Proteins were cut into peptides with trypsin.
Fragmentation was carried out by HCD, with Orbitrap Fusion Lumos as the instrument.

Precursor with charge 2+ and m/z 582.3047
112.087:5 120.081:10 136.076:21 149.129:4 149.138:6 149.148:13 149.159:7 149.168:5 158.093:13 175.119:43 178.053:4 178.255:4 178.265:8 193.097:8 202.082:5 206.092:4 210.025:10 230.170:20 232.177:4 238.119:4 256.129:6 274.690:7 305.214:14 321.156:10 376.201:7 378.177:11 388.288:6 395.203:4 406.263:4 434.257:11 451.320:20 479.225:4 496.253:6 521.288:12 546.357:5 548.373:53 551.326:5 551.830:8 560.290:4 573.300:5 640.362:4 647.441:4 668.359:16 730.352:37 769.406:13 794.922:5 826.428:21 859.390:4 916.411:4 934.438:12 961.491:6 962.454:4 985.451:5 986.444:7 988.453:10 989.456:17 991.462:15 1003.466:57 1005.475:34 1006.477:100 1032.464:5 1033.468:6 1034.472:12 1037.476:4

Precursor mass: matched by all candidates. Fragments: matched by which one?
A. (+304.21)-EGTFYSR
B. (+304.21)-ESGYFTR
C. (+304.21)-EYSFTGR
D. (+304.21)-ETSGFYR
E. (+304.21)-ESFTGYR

Option E.

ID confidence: secure, 99%
Peaks accounted for: y1 (175.12) | y3 (395.20) | y4 (496.25) | y6 (730.35) | b1 (434.26) | b2 (521.29) | b3 (668.36) | b4 (769.41) | b5 (826.43) | y1-17 (158.09) | y2-17 (321.16) | y3-17 (378.18) | y4-17 (479.23) | a1 (406.26) | a3 (640.36) | prec-18(2+) (573.30) | imm R-17 (112.09) | imm F (120.08) | imm Y (136.08) | whole tag (305.21)